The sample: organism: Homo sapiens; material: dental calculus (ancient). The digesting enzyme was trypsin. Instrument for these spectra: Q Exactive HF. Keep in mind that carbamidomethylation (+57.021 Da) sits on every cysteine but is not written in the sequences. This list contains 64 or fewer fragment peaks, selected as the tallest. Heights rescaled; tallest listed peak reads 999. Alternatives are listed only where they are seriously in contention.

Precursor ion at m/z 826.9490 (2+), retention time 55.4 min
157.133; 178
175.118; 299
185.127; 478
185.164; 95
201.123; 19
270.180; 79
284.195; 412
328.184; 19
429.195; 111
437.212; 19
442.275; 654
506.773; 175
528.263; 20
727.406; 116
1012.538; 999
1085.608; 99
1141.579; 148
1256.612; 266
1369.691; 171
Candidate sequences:
1. ALVLDEPTSGIDPVAR (99%)
Modifications: none
Precursor mass error: +3.2 ppm
Bond coverage: 8 of 15
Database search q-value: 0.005
Neutral mass: 1651.883 Da
Ions assigned: 157.133 [a2+] | 175.118 [y1+] | 185.127 [b2+] | 284.195 [b3+] | 328.184 [VLD internal] | 442.275 [y4+] | 506.773 [y10++] | 727.406 [y7+] | 1012.538 [y10+] | 1141.579 [y11+] | 1256.612 [y12+] | 1369.691 [y13+]